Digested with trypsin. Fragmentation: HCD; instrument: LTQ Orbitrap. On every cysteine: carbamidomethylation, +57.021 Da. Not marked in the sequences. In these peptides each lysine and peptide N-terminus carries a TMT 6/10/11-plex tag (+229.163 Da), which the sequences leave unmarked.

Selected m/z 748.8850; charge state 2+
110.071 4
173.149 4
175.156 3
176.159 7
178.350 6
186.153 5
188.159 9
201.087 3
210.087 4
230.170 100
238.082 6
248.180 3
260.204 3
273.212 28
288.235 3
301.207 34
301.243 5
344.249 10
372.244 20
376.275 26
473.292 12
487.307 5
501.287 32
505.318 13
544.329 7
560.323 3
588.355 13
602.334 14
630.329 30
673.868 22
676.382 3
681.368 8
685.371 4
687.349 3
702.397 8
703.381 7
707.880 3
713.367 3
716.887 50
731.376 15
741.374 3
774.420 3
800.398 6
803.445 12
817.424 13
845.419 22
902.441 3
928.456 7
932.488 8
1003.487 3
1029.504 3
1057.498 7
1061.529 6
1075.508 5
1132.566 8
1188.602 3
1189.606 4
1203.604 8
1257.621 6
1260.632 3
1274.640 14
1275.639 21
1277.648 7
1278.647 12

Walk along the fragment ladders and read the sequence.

Given a precursor m/z of 748.8850 and a charge of 2+, the neutral mass equals 1495.755 Da.

The b ions, taken from the N-terminus, build up from a proton (1.007):
b1 301.207: +300.200 = A with the terminal +229.16
b2 372.244: +71.037 = A
b3 501.287: +129.043 = E
b4 630.329: +129.042 = E
b5 731.376: +101.047 = T
b6 845.419: +114.043 = N
Spacing between the final b ion and MH+ minus water: 633.33 = a gap of unknown composition

Result: AAEETN[633.33 Da], incomplete where a mass is shown.

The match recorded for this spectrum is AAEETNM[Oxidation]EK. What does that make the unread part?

- M[Oxidation]EK[TMT6plex]: calculated 633.336, observed 633.33
Calculated mass 1495.759 Da; observed 1495.755 Da.

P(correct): 0.99
Annotation: 230.170 cleaved tag | 716.887 precursor-CH4SO(2+) | 301.207 b1 | 501.287 b3 | 630.329 b4 | 273.212 a1 | 376.275 y1 | 845.419 b6 | 372.244 b2 | 731.376 b5 | 602.334 a4 | 505.318 y2 | 817.424 a6 | 588.355 y3-CH4SO | 803.445 y5-CH4SO | 473.292 a3 | 344.249 a2 | 702.397 y4-CH4SO | 1132.566 y8-CH4SO | 932.488 y6-CH4SO | 703.381 a5 | 928.456 b7-CH4SO | 1057.498 b8-CH4SO | 1061.529 y7-CH4SO | 487.307 y2-H2O | 713.367 b5-H2O